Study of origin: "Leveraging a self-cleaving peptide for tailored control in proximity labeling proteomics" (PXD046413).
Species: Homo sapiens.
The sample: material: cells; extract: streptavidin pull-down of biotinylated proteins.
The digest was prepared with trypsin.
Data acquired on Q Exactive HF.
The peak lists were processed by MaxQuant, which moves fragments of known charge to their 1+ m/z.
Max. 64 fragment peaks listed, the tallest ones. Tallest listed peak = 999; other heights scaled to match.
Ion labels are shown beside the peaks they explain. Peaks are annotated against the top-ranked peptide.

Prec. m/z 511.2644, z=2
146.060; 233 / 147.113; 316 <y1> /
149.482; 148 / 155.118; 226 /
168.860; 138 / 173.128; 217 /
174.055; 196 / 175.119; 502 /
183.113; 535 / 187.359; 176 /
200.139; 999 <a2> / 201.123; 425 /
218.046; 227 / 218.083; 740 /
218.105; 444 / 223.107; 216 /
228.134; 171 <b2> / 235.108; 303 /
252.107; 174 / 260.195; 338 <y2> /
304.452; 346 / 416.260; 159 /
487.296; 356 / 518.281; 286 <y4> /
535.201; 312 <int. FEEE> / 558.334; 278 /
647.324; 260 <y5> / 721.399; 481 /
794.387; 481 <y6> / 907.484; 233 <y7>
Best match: NLFEEELK (99%)
Modified residues: none
Elemental formula: C46H72N10O16
Error: +1.4 ppm
Explained intensity: 34%
Backbone bonds with an ion: 6 of 7
Observed mass: 1020.514 Da
Order taken from the database: none